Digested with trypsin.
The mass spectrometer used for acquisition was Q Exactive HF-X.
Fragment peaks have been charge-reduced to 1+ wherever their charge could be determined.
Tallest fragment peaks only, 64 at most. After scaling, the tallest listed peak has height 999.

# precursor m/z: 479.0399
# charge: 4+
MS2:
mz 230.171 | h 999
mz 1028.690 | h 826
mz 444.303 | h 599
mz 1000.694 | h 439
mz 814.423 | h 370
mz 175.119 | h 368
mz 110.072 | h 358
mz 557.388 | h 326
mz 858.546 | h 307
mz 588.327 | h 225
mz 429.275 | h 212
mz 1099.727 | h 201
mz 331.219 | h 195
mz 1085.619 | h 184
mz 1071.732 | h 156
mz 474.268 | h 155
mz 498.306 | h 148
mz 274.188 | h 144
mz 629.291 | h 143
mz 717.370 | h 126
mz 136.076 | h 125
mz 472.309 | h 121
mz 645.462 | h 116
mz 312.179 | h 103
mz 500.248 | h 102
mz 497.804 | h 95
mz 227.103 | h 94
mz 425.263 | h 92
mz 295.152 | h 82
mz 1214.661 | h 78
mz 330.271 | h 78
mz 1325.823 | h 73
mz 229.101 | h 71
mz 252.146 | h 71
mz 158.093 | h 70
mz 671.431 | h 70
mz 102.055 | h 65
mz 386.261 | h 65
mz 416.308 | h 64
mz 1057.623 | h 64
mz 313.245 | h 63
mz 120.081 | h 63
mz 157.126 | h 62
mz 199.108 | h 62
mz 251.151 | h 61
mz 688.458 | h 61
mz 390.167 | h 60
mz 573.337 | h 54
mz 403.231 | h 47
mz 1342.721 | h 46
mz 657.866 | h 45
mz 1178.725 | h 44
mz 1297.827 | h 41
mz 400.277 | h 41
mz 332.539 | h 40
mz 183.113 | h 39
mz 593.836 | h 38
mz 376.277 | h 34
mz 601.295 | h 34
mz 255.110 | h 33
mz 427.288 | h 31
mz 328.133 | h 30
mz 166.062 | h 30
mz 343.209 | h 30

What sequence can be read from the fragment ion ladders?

The uncharged mass of the precursor at m/z 479.0399 (4+) is 1912.130 Da.

Stepping through the y ions from the C-terminus, beginning from water plus a proton (19.018):
y1 175.119: +156.101 = R
y2 312.179: +137.060 = H
y3 425.263: +113.084 = L/I
y4 588.327: +163.064 = Y
y5 717.370: +129.043 = E
y6 814.423: +97.053 = P
Intact peptide (MH+) less the final y ion: 1098.71 = a gap of unknown composition

b ions: N-terminus first, starting mass one proton (1.007):
b1 331.219: +330.212 = T with the terminal +229.16
b2 444.303: +113.084 = L/I
b3 557.388: +113.085 = L/I
b4 671.431: +114.043 = N
b5 1028.690: +357.259 = K(+229.16)
b6 1099.727: +71.037 = A
b8 1325.823: +226.096 = a gap, perhaps E + P

The matching sequence is (+229.16)-TLLNK(+229.16)APEYLHR, which has a calculated mass of 1912.130 Da. The steps do not tell L from I, so the letters chosen there are not shown by the ladders.

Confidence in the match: 0.99
Peak assignments:
Imm-E: 102.055
Imm-H: 110.072
Imm-Y: 136.076
y1-NH3: 158.093
y1: 175.119
internal PE-CO: 199.108
internal PE: 227.103
intact tag: 230.171
internal LH: 251.151
y2-NH3: 295.152
y2: 312.179
b1: 331.219
internal PEY: 390.167
a2: 416.308
y3: 425.263
b2: 444.303
internal NK(+229.16): 472.309
b3: 557.388
y4: 588.327
b4: 671.431
y5: 717.370
y6: 814.423
a5: 1000.694
b5: 1028.690
a6: 1071.732
b6: 1099.727
a8: 1297.827
b8: 1325.823